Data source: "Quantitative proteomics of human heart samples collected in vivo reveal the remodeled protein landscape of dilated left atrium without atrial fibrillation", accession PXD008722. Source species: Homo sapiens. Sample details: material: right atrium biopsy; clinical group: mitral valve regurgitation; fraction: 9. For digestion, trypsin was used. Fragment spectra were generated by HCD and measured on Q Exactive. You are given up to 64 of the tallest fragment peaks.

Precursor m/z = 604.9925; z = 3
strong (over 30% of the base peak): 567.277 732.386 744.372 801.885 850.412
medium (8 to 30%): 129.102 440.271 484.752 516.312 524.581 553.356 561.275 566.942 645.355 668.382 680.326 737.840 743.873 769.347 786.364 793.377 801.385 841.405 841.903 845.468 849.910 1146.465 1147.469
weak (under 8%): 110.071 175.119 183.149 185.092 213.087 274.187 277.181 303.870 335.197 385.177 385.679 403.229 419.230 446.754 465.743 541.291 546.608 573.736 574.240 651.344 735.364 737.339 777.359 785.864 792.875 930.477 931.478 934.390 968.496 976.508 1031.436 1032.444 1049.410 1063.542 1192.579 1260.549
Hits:
1) LKNKHESMISELEVR: 0.99
Chemical formula: C77H133N23O25S | Monoisotopic mass: 1811.9564 Da | Explained intensity: 16% | Order not fixed by the main ion series: L1-H5
Assignments: 175.119 y1; 274.187 y2; 403.229 y3; 516.312 y4; 645.355 y5; 732.386 y6; 845.468 y7; 976.508 y8; 1063.542 y9; 1192.579 y10; 419.230 b7^2+; 968.496 b8; 484.752 b8^2+; 541.291 b9^2+; 110.071 immonium H
Likely also present: IPDGERVDFDDIHRK, charge 3, m/z 604.64; its peaks: 440.271 y3; 553.356 y4; 668.382 y5; 930.477 y7